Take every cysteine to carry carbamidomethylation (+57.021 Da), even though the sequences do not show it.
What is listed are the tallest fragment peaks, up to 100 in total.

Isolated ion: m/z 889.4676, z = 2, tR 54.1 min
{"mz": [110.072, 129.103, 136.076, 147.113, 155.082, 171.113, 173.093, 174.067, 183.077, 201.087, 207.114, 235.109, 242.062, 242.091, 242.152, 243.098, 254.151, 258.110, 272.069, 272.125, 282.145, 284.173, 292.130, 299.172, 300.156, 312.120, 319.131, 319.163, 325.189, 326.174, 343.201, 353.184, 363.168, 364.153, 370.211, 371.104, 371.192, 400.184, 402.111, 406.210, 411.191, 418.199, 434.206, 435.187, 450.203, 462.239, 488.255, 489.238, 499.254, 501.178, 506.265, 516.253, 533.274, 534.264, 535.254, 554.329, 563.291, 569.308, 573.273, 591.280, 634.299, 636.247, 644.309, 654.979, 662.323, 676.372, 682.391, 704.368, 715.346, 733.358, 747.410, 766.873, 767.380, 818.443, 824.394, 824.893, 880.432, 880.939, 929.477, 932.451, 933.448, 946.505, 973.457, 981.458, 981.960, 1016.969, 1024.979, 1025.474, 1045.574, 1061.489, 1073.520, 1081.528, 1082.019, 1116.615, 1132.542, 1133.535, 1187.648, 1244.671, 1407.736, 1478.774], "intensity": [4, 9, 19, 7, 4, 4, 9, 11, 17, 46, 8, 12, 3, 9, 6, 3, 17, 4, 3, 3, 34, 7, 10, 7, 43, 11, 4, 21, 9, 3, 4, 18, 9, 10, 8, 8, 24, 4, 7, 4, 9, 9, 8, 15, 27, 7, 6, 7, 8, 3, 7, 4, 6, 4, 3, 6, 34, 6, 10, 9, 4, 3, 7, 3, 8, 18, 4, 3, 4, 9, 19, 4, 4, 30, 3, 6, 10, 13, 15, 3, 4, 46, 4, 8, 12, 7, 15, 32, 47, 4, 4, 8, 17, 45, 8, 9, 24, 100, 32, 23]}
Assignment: EAVAYGAAVQAAILMGDK
Match probability: 0.99
Could also be: none close
Monoisotopic mass: 1776.9080 Da; Bonds covered: 15 of 17; Measured neutral mass: 1776.921 Da; Residues whose order the peaks leave open: E1-A2, G16-D17
Fragment matches: 129.103 is y1-18 | 136.076 is immonium Y | 147.113 is y1 | 171.113 is internal AV | 173.093 is a2 | 183.077 is b2-18 | 201.087 is b2 | 207.114 is internal AY-28 | 235.109 is internal AY | 242.152 is internal AVA | 282.145 is b3-18 | 292.130 is internal AYG | 299.172 is internal AVQ | 300.156 is b3 | 319.163 is y3 | 343.201 is a4 | 353.184 is b4-18 | 363.168 is internal AYGA | 370.211 is internal AAVQ | 371.192 is b4 | 450.203 is y4 | 563.291 is y5 | 573.273 is b6-18 | 591.280 is b6 | 644.309 is b7-18 | 662.323 is b7 | 676.372 is y6 | 704.368 is y14^2 | 715.346 is b8-18 | 733.358 is b8 | 747.410 is y7 | 818.443 is y8 | 929.477 is y9-17 | 946.505 is y9 | 1045.574 is y10 | 1116.615 is y11 | 1187.648 is y12 | 1244.671 is y13 | 1407.736 is y14 | 1478.774 is y15

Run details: Source organism: Homo sapiens. Precursors were fragmented using HCD.